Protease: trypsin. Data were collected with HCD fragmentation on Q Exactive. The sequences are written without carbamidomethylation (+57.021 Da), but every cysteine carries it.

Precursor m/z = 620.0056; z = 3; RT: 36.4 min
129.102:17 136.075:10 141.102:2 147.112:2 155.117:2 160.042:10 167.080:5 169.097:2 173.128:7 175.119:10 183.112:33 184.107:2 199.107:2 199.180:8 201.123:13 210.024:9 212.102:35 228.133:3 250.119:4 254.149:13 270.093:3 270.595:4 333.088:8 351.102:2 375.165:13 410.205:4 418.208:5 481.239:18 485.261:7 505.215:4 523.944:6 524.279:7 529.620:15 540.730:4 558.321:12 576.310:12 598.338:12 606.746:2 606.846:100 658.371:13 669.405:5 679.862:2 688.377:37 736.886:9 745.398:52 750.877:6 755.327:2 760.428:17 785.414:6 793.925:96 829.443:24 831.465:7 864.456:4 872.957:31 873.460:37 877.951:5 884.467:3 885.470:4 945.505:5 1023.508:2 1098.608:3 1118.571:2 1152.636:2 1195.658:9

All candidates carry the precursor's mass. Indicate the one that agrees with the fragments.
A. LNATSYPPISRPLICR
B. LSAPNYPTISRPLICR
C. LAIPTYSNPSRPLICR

Choose B, LSAPNYPTISRPLICR. How many b and y ions match? 4 for A, 10 for B and 3 for C.

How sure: 99%
Peak identities:
Y immonium	136.075
int. AP-CO	141.102
int. AP	169.097
a2	173.128
y1	175.119
b2-H2O	183.112
int. PN-CO	184.107
int. PT	199.107
b2	201.123
int. PN	212.102
b3-H2O	254.149
int. PNY	375.165
y13+++	529.620
y9++	558.321
y10-NH3++	598.338
y10++	606.846
y5	658.371
y11-NH3++	679.862
y11++	688.377
y12-NH3++	736.886
y12++	745.398
y13-NH3++	785.414
y13++	793.925
y14++	829.443
y15++	872.957
y15++ 13C	873.460
y7-NH3	884.467
y9-NH3	1098.608
y10-NH3	1195.658